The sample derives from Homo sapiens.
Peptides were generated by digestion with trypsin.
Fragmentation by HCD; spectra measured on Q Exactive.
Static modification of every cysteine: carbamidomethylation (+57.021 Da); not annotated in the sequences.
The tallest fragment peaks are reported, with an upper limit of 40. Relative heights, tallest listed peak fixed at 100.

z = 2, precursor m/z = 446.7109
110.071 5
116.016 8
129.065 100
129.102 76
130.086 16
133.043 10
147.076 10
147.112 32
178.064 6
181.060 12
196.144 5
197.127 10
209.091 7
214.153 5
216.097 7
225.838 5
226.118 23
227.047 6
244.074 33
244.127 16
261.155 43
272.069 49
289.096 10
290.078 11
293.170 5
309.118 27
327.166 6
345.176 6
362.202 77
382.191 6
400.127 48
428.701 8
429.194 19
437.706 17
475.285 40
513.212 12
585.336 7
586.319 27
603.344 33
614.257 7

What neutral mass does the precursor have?
Neutral mass: 891.407 Da; formula: (m/z − 1.00728) × 2.

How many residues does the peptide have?
Its length is 7 residues.

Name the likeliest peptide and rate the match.
ECQLTNK (confident, 99%)

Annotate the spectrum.
129.102 = y1-H2O+; 130.086 = y1-NH3+; 133.043 = Imm-C(cam); 147.112 = y1+; 216.097 = TN internal; 244.127 = y2-NH3+; 261.155 = y2+; 272.069 = b2-H2O+; 289.096 = CQ internal; 290.078 = b2+; 293.170 = y5-H2O++; 345.176 = y3-NH3+; 362.202 = y3+; 382.191 = y6++; 400.127 = b3-H2O+; 437.706 = precursor-H2O++; 475.285 = y4+; 513.212 = b4-H2O+; 585.336 = y5-H2O+; 586.319 = y5-NH3+; 603.344 = y5+; 614.257 = b5-H2O+

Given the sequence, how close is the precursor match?
The calculated m/z is 446.7133, so the error is -5.3 ppm.